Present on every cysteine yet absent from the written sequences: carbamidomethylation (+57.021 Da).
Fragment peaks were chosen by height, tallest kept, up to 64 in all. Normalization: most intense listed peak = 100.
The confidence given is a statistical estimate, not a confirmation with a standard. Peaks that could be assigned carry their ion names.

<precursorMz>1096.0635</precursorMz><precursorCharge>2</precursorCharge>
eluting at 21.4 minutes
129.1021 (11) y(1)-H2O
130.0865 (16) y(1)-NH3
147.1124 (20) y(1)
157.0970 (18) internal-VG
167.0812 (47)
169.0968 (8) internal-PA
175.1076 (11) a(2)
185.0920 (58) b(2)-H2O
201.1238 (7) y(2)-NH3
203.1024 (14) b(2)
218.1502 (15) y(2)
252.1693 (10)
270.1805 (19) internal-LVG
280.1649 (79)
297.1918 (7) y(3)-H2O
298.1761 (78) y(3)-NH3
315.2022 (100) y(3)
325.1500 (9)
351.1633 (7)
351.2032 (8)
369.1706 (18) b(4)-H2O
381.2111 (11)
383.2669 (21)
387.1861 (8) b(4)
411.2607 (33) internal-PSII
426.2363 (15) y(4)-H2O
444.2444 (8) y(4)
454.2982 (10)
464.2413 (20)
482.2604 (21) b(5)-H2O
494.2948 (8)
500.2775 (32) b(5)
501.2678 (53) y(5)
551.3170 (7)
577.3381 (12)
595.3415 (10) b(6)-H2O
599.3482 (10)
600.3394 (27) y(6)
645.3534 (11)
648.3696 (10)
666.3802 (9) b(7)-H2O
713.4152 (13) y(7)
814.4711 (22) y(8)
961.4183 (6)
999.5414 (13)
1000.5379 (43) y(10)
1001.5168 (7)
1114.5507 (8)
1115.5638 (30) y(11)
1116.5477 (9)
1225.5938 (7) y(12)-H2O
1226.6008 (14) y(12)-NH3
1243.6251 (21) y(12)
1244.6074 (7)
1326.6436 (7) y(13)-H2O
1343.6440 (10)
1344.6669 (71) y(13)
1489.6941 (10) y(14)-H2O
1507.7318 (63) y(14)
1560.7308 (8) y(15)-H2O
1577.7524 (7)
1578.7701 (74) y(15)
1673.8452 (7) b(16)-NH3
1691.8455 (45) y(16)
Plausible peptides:
1. TTPSIIAYTQDGETLVGQ[Deamidated]PAK (near certain, 99%)
Precursor mass error: +3.1 ppm
Intensity explained: 75%
Cleavages seen: 17 of 20
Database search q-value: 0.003
Protein: Chaperone protein DnaK (dnaK, P0A6Z0)
Protein positions: 35-55
Species: Escherichia coli
Precursor neutral mass: 2190.112 Da
Residues the ladder does not order: P3-S4, G12-E13

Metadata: Organism: Escherichia coli. Conditions of this sample: strain: JW0336 (Keio collection, lacI deletion); material: affinity-purified Pdu microcompartments; treatment: L-arabinose induction; dose: 0.4% L-arabinose; time: 1 h induction; medium: M9 minimal medium with 0.2% glucose; extract: SDS-PAGE gel band tryptic digest; method: nanoLC C18, solariX XR FT-ICR, HCD MS/MS. The protease used was trypsin. The experiment used HCD for fragmentation.